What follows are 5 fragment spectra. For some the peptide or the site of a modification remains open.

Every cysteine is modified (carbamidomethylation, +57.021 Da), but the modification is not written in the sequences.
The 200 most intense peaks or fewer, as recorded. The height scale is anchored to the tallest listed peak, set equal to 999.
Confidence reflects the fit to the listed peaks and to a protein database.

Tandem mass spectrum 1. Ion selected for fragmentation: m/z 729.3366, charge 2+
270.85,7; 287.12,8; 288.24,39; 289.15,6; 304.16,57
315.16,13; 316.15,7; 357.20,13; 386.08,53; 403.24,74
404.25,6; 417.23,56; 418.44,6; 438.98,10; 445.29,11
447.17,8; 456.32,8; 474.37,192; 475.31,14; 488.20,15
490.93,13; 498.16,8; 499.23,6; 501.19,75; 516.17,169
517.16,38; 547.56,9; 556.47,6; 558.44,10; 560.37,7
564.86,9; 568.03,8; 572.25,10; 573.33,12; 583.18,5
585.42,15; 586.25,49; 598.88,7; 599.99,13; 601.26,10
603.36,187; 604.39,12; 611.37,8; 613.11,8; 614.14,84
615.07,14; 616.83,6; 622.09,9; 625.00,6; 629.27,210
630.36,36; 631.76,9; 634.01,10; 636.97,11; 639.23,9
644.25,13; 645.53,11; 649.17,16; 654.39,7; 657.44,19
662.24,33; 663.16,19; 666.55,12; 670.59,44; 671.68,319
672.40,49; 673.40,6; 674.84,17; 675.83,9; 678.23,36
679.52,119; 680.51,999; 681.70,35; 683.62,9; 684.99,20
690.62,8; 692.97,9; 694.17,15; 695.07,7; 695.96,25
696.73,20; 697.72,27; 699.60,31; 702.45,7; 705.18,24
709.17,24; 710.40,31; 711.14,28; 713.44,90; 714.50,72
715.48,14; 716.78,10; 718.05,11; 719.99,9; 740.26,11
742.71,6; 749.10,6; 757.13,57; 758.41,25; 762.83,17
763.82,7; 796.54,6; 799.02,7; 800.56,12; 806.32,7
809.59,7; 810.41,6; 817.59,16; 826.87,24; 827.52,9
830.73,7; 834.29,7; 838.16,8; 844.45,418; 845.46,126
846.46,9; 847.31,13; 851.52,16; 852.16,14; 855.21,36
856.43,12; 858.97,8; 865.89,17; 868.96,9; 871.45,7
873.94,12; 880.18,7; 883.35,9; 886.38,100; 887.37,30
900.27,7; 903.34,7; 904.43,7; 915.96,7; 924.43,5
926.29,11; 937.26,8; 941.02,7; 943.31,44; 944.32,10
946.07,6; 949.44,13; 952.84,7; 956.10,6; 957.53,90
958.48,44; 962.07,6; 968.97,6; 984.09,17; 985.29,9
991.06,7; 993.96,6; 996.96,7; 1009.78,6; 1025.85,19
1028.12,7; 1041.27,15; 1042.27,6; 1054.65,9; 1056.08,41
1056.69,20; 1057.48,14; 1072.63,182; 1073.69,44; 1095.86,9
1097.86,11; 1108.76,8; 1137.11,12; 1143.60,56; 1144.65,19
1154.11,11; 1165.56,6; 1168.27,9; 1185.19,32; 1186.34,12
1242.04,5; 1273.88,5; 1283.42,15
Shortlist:
1. S[Phospho]FADILQEGLER [0.99]
Molecular formula: C60H97N16O24P; Explained intensity: 60%; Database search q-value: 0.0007
Annotation: 288.24 (b3-H3PO4) | 304.16 (y2) | 386.08 (b3) | 403.24 (b4-H3PO4) | 404.25 (b4-H3PO4 13C) | 417.23 (y3) | 474.37 (y4) | 475.31 (y4 13C) | 501.19 (b4) | 516.17 (b5-H3PO4) | 517.16 (b5-H3PO4 13C) | 603.36 (y5) | 604.39 (y5 13C) | 614.14 (b5) | 615.07 (b5 13C) | 629.27 (b6-H3PO4) | 630.36 (b6-H3PO4 13C) | 680.51 (precursor-H3PO4^2) | 713.44 (y6-H2O) | 844.45 (y7) | 845.46 (y7 13C) | 886.38 (b8-H3PO4) | 887.37 (b8-H3PO4 13C) | 943.31 (b9-H3PO4) | 944.32 (b9-H3PO4 13C) | 957.53 (y8) | 958.48 (y8 13C) | 1072.63 (y9) | 1073.69 (y9 13C) | 1143.60 (y10) | 1144.65 (y10 13C)

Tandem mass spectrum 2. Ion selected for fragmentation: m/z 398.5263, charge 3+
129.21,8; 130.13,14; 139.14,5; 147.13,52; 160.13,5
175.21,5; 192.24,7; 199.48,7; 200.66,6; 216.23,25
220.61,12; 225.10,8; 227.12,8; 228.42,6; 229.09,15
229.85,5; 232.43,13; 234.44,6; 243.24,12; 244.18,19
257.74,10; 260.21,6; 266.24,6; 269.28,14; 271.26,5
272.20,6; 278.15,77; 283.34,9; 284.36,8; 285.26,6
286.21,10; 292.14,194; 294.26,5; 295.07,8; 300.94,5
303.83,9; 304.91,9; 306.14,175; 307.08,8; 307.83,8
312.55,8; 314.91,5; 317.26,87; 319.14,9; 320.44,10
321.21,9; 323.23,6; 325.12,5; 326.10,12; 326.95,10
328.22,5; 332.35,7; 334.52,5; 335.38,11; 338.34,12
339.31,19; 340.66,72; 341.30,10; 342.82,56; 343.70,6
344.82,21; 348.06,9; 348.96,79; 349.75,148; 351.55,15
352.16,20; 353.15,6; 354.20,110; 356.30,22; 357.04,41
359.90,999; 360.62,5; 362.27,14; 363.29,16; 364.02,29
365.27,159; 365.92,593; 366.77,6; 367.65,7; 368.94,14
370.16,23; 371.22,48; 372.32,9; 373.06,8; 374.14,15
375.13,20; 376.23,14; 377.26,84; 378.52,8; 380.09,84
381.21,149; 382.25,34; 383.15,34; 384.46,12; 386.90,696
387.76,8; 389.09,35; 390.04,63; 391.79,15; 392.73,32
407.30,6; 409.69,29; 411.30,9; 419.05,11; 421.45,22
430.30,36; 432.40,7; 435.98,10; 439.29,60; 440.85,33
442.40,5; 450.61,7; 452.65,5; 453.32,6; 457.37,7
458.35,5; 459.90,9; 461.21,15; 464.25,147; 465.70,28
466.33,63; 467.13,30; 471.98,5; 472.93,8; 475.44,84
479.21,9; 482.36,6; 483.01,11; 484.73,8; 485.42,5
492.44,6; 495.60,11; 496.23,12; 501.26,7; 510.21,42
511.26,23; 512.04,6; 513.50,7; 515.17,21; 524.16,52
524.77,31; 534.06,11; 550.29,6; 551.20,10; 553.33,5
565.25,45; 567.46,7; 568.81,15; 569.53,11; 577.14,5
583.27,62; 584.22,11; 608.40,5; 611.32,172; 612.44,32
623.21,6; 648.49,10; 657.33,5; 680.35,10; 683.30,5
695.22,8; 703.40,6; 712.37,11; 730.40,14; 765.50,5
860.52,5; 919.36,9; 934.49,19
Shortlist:
1. KSS[Phospho]LSFM[Oxidation]GIK [0.75]
2. KS[Phospho]SLSFM[Oxidation]GIK [0.20]
Annotation (best match): 147.13 (y1) | 216.23 (b2) | 292.14 (b5^2) | 306.14 (y5^2) | 317.26 (y3) | 349.75 (y6^2) | 439.29 (b7^2) | 440.85 (y8-H3PO4^2) | 464.25 (y4) | 475.44 (b9-H3PO4^2) | 565.25 (b5-H2O) | 583.27 (b5) | 584.22 (b5 13C) | 611.32 (y5) | 612.44 (y5 13C)

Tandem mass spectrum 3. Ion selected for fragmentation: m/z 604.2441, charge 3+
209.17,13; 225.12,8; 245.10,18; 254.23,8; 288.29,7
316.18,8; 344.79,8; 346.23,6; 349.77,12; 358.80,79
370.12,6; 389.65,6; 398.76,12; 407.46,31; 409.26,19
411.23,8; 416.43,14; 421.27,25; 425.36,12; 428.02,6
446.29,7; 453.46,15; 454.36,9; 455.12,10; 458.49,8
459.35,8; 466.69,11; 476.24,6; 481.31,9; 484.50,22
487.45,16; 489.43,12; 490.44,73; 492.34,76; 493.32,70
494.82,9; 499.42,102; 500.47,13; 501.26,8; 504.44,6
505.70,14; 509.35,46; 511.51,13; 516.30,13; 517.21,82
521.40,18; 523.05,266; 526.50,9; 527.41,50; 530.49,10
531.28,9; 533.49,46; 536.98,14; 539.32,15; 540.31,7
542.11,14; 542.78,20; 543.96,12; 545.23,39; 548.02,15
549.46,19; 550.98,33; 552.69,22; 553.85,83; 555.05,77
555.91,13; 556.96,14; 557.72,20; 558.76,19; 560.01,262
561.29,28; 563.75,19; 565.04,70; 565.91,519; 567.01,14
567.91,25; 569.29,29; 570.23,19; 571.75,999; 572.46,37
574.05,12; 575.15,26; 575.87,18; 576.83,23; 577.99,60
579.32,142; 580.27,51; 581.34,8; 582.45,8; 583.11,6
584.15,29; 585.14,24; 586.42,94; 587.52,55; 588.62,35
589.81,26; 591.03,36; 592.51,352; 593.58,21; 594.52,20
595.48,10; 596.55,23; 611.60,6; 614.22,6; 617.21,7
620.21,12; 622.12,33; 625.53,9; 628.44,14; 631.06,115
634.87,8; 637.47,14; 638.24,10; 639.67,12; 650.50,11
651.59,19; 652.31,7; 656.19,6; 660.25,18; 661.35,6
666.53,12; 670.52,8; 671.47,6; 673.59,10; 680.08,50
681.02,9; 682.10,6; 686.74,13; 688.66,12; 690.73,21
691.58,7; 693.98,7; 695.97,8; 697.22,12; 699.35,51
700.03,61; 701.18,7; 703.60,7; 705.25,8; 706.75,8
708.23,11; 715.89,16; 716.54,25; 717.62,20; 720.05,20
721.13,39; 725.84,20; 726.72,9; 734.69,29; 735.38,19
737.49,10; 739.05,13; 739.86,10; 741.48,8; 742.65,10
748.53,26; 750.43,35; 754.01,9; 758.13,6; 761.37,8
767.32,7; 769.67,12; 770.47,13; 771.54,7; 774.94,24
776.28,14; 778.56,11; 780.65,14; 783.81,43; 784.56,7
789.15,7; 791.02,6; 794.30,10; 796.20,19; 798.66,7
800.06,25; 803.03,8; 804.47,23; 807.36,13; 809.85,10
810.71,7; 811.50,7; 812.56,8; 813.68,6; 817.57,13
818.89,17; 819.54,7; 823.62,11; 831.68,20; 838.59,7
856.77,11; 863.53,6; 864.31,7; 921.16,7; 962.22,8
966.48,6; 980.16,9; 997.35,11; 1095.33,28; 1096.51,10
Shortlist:
1. DEAHS[Phospho]SSWDHSAFVR [0.55]
2. DEAHSS[Phospho]SWDHSAFVR [0.35]
3. DEAHSSS[Phospho]WDHSAFVR [0.05]
Annotation (best match): 421.27 (y3) | 492.34 (y4) | 499.42 (b9-H3PO4^2 or y12^3) | 509.35 (y8^2) | 523.05 (y13^3) | 560.01 (y14-H2O^3) | 561.29 (y5-H2O) | 565.91 (y14^3) | 567.91 (b10-H3PO4^2) | 571.75 (precursor-H3PO4^3) | 579.32 (y5) | 580.27 (y5 13C) | 631.06 (y11-H3PO4^2) | 748.53 (y12^2) | 783.81 (y13^2) | 1095.33 (b9) | 1096.51 (b9 13C)

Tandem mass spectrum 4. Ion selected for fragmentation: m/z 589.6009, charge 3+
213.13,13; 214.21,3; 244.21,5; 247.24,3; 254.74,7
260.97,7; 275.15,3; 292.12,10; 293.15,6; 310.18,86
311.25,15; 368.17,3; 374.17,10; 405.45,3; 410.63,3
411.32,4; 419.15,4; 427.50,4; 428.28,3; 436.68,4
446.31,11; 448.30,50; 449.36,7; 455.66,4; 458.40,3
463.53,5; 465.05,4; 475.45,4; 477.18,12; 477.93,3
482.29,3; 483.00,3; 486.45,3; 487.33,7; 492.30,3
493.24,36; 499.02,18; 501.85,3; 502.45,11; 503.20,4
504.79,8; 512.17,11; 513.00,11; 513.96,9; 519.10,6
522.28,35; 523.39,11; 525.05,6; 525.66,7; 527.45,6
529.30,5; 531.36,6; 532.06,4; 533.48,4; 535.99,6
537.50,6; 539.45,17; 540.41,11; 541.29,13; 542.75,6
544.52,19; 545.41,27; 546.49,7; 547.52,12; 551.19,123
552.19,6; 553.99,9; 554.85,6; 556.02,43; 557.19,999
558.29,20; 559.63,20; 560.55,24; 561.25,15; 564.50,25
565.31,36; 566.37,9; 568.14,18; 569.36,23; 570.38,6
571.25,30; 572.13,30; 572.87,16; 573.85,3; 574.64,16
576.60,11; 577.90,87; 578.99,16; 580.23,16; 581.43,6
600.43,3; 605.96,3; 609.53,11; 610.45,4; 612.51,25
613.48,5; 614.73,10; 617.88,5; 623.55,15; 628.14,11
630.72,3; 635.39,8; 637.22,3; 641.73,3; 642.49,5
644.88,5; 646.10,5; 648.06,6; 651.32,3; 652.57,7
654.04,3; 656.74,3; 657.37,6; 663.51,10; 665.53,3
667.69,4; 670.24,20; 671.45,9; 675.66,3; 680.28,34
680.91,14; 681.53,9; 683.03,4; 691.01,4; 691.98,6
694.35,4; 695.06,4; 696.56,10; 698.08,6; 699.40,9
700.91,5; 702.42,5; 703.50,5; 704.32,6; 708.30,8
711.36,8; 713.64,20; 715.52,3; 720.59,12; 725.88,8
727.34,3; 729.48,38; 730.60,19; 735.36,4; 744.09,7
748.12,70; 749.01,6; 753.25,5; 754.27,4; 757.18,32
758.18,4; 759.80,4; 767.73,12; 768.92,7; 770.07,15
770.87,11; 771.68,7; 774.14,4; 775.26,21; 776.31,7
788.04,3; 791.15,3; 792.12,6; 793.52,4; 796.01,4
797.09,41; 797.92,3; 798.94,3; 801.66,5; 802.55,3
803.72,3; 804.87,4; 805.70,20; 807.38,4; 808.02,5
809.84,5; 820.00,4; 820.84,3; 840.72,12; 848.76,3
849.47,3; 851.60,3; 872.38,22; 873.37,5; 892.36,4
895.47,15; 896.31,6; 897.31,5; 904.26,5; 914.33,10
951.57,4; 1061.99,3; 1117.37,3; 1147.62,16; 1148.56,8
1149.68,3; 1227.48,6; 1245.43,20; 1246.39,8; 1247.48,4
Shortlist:
1. SSS[Phospho]SDLSKPYIPDYK [0.60]
2. SSSS[Phospho]DLSKPYIPDYK [0.20]
3. SS[Phospho]SSDLSKPYIPDYK [0.10]
4. S[Phospho]SSSDLSKPYIPDYK [0.05]
Annotation (best match): 310.18 (y2) | 448.30 (y7^2) | 522.28 (y4) | 523.39 (y4 13C) | 556.02 (y9^2) | 557.19 (precursor-H3PO4^3) | 612.51 (y10^2) | 670.24 (y11^2) | 680.28 (b13-H3PO4^2) | 713.64 (y12^2) | 729.48 (b13^2) | 748.12 (y13-H3PO4^2) | 797.09 (y13^2) | 872.38 (b8) | 873.37 (b8 13C) | 1245.43 (b11) | 1246.39 (b11 13C)

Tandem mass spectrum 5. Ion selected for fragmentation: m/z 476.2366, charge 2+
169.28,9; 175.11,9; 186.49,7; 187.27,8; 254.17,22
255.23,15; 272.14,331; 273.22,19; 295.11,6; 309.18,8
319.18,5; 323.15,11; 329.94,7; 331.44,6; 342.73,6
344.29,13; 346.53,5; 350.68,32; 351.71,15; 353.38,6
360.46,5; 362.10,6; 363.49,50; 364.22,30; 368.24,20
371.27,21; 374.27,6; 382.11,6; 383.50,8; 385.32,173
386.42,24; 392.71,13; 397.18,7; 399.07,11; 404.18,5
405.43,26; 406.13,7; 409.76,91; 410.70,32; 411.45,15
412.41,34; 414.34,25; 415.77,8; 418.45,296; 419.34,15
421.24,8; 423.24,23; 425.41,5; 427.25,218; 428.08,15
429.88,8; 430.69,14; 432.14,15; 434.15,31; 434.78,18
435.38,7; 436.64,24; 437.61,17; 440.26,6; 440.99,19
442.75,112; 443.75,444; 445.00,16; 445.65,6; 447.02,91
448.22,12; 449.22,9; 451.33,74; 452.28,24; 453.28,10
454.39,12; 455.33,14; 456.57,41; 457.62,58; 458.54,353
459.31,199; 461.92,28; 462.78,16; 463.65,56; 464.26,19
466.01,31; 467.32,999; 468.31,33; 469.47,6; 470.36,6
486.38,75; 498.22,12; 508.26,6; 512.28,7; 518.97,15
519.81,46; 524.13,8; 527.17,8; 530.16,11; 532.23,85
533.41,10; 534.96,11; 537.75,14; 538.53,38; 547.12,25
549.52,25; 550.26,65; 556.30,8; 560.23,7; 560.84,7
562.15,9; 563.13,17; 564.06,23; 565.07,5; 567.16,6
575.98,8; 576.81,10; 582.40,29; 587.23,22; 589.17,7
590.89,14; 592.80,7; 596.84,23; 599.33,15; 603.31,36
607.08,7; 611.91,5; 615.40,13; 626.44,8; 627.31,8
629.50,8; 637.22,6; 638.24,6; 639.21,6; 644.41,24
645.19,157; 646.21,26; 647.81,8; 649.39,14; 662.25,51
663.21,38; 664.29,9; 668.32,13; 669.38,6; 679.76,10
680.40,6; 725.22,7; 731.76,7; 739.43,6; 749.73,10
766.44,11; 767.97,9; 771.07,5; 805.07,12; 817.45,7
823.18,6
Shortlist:
1. QGS[Phospho]LTLPR [0.99]
Molecular formula: C37H67N12O15P; Explained intensity: 34%
Annotation: 254.17 (y2-H2O) | 272.14 (y2) | 385.32 (y3) | 386.42 (y3 13C) | 427.25 (precursor-H3PO4^2) | 467.32 (precursor-H2O^2) | 486.38 (y4) | 550.26 (b5-NH3) | 662.25 (b6-H2O)

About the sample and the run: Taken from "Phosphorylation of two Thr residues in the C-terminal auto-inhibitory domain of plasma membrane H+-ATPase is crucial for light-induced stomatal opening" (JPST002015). Sample species: Arabidopsis thaliana. For digestion, trypsin was used. Measured on LTQ Orbitrap. The fragment scans are low resolution (about ±0.5 m/z).